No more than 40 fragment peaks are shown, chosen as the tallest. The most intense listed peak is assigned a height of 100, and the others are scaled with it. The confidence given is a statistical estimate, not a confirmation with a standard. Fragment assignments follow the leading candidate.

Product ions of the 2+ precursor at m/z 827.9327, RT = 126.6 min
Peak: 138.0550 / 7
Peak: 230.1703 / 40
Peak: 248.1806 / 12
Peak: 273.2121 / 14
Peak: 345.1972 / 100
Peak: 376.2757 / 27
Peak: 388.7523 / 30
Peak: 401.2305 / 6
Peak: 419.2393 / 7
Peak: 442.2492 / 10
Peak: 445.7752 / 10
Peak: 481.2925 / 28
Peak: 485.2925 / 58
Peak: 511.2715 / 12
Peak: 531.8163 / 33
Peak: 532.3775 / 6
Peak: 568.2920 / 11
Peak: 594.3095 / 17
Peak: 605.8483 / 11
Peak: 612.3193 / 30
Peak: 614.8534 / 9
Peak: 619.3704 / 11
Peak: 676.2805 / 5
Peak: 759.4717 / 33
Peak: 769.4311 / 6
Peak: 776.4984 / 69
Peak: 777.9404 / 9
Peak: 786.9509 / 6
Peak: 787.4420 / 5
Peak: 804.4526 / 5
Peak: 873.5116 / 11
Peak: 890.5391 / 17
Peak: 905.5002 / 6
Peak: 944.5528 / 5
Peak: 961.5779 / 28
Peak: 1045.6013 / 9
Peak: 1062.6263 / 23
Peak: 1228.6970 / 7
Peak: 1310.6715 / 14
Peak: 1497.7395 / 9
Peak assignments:
376.28 y1
532.38 y2
776.50 y4
890.54 y5
445.78 y5++
961.58 y6
481.29 y6++
1062.63 y7
531.82 y7++
1310.67 y9
345.20 b1
442.25 b2
759.47 y4-NH3
873.51 y5-NH3
944.55 y6-NH3
1045.60 y7-NH3
676.28 b4-H2O
401.23 PFR internal
230.17 intact tag
What it could be:
1. (tmt)-DPC(triox)TANPFRK(tmt) (confidence 0.90)
Modified residues: a TMT 6/10/11-plex tag on the N-terminus, trioxidation on C3 and a TMT 6/10/11-plex tag on K10; Chemical formula: C65[13C]8H117N17[15N]2O22S; Error: -2.5 ppm; Observed mass: 1653.851 Da; Order not fixed by the main ion series: P7-F8

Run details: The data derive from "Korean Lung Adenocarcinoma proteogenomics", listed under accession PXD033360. Biological source: Homo sapiens. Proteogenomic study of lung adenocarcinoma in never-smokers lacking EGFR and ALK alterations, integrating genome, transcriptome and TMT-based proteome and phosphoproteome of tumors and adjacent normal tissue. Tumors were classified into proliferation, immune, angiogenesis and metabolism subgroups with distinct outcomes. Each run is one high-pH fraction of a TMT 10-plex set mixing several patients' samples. The sample: material: lung tissue; clinical group: never-smoker lung adenocarcinoma without EGFR or ALK alteration; extract: tryptic peptides, high-pH reversed-phase fraction, global proteome; fraction: 1. Digested with trypsin. Acquired on Q Exactive with HCD.